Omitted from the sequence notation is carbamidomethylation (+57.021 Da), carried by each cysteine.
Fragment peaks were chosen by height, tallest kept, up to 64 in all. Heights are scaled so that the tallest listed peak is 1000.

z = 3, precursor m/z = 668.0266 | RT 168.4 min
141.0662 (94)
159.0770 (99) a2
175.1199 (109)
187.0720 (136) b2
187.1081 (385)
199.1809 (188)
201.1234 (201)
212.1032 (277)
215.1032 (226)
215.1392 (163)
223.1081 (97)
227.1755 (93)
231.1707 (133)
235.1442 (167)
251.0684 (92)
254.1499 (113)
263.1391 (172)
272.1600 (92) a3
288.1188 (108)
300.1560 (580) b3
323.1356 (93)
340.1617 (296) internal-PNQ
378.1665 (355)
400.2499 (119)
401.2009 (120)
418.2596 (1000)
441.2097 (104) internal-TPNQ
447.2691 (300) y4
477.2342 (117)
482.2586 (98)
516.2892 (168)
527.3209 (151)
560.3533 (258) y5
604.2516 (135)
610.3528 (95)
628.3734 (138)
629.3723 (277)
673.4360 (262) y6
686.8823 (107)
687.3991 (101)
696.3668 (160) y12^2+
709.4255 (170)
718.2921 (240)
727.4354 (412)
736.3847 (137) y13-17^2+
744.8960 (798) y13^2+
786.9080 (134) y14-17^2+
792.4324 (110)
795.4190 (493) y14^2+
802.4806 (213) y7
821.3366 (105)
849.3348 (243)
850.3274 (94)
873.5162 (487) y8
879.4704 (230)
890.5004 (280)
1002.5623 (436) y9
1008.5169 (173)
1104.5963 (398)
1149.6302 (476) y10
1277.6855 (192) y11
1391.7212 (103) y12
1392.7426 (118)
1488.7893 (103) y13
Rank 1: ADIITPNQFEAELLSGRK [almost certain]
Mods: none
Chemical formula: C88H144N24O29
Share of listed intensity explained: 41%
Neutral mass: 2001.058 Da
Order not shown by the fragments: A1-D2, S15-K18

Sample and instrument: Organism: Homo sapiens. Note that fragmentation was by HCD.